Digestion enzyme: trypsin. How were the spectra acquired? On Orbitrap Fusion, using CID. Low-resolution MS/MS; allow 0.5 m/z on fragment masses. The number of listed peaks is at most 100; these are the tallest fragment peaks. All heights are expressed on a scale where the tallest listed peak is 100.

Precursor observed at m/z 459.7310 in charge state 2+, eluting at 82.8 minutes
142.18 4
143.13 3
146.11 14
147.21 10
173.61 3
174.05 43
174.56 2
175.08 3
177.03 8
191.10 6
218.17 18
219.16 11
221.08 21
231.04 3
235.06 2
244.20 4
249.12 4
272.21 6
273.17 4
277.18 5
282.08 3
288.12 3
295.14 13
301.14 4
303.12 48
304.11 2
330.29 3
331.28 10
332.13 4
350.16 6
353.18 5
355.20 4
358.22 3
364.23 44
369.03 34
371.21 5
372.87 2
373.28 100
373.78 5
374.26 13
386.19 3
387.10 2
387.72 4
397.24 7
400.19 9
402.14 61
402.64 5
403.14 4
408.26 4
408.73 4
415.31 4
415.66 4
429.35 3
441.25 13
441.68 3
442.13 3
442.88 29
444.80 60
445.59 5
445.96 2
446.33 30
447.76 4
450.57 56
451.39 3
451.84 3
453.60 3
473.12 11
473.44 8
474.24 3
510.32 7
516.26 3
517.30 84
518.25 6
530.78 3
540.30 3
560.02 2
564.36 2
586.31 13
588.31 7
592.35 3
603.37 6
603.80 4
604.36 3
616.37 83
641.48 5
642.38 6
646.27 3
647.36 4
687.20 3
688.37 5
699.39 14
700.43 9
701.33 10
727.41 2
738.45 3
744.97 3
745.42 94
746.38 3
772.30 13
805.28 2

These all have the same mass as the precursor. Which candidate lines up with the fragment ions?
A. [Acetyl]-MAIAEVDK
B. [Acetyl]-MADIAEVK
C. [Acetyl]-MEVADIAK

It is C, [Acetyl]-MEVADIAK. b and y ions matched to peaks: 7 for A, 7 for B and 15 for C.

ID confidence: 99%
Fragment ions:
218.17 y2
331.28 y3
446.33 y4
517.30 y5
616.37 y6
745.42 y7
373.28 y7++
174.05 b1
303.12 b2
402.14 b3
473.12 b4
588.31 b5
701.33 b6
772.30 b7
727.41 y7-H2O
146.11 a1
450.57 parent-H2O++
518.25 y5 isotope
746.38 y7 isotope